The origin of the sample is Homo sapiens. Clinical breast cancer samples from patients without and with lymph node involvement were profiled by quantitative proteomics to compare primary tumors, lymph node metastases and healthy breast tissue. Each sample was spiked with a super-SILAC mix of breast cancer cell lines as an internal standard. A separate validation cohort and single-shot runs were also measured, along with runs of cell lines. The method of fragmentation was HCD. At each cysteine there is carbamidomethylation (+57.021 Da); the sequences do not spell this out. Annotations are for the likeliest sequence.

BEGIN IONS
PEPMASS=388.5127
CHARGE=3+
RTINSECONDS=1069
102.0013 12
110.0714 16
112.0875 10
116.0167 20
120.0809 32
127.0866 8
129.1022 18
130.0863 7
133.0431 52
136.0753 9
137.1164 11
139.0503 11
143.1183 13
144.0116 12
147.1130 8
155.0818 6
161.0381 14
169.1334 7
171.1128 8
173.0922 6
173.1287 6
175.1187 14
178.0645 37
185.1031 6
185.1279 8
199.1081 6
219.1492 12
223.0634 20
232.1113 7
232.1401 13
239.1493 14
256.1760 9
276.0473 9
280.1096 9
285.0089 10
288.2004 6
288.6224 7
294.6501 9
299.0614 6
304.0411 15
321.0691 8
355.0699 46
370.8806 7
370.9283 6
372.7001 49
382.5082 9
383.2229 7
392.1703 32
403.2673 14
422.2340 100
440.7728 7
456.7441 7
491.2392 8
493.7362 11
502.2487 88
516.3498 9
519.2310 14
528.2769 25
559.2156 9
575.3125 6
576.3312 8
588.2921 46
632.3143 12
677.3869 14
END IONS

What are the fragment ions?
175.1187,y1
232.1401,y2
392.1703,y3
491.2392,y4
588.2921,y5
294.6501,y5++
372.7001,y6++
422.2340,y7++
502.2487,y8++
321.0691,b2
288.6224,b4++
493.7362,y8-NH3++
559.2156,b4-NH3
280.1096,b4-NH3++
133.0431,a1
382.5082,precursor-H2O+++
256.1760,internal VR
112.0875,Imm-R-NH3

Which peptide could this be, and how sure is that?
CCVRPVCGR
Estimated confidence: 99%

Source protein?
Keratin-associated protein 4-5 (KRTAP4-5, Q9BYR2), residues 145 to 153 (shared; other genes: 1).

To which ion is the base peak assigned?
It is y7++ at m/z 422.2340: the last 7 residues (VRPVCGR), charge 2+.